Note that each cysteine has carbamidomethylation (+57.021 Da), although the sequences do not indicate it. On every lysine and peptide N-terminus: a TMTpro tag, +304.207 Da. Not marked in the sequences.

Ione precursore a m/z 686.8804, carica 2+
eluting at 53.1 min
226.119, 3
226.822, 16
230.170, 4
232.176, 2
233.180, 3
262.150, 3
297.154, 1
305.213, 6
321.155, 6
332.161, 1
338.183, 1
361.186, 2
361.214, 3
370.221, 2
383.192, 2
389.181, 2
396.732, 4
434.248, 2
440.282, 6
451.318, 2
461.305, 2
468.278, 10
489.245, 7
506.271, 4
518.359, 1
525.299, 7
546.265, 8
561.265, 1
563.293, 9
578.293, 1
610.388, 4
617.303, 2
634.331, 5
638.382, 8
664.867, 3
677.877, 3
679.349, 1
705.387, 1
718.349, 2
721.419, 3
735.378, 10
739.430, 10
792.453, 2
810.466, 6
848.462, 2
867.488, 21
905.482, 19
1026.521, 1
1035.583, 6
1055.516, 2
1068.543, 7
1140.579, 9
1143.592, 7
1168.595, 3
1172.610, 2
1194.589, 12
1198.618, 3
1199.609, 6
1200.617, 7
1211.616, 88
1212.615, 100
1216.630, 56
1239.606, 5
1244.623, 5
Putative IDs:
1. YGITAGPAYR (85%)
2. YGLTAGPAYR (10%)
The I/L forms fit the peaks equally well.
Formula: C57[13C]7H98N14[15N]2O17
Order not shown by the fragments: P7-A8, Y9-R10
Assigned peaks (best match): b6 867.488, y9 905.482, y7 735.378, b1 468.278, b4 739.430, y5 563.293, y5-NH3 546.265, b3 638.382, b2 525.299, y4-NH3 489.245, b5 810.466, a1 440.282, b8 1035.583, intact tag 305.213, y2-NH3 321.155, y6 634.331, y4 506.271, a3 610.388, prec-H2O^2+ 677.877, b4-H2O 721.419, int(AGP) 226.119, y8 848.462, y7-NH3 718.349, y6-NH3 617.303, int(GPAY) 389.181, b5-H2O 792.453, int(PAY) 332.161, y2 338.183, int(AGPA) 297.154

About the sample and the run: For digestion, trypsin was used. Data acquired on Orbitrap Fusion Lumos.